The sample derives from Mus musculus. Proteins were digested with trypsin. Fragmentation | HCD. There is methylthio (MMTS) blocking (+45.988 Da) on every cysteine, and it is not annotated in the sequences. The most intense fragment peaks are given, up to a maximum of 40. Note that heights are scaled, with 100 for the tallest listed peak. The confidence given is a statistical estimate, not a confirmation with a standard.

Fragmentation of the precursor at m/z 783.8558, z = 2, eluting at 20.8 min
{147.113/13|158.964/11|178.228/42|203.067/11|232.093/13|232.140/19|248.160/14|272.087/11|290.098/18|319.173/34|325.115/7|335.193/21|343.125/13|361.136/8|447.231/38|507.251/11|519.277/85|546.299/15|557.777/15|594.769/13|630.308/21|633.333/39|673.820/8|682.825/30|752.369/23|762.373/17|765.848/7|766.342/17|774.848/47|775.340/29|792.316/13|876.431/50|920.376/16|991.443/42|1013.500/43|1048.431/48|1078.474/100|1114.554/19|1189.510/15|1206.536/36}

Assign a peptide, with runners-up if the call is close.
{"SDSYTHTQQPSSTK": 0.99}

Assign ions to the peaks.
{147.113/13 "y1"|158.964/11 "n/a"|178.228/42 "n/a"|203.067/11 "b2"|232.093/13 "n/a"|232.140/19 "n/a"|248.160/14 "y2"|272.087/11 "b3-H2O"|290.098/18 "b3"|319.173/34 "n/a"|325.115/7 "n/a"|335.193/21 "y3"|343.125/13 "n/a"|361.136/8 "n/a"|447.231/38 "n/a"|507.251/11 "y9++"|519.277/85 "y5"|546.299/15 "n/a"|557.777/15 "y10++"|594.769/13 "n/a"|630.308/21 "y6-NH3"|633.333/39 "n/a"|673.820/8 "y12-H2O++"|682.825/30 "y12++"|752.369/23 "n/a"|762.373/17 "n/a"|765.848/7 "n/a"|766.342/17 "n/a"|774.848/47 "p-H2O++"|775.340/29 "p-NH3++"|792.316/13 "b7"|876.431/50 "n/a"|920.376/16 "b8"|991.443/42 "n/a"|1013.500/43 "y9"|1048.431/48 "b9"|1078.474/100 "n/a"|1114.554/19 "y10"|1189.510/15 "n/a"|1206.536/36 "n/a"}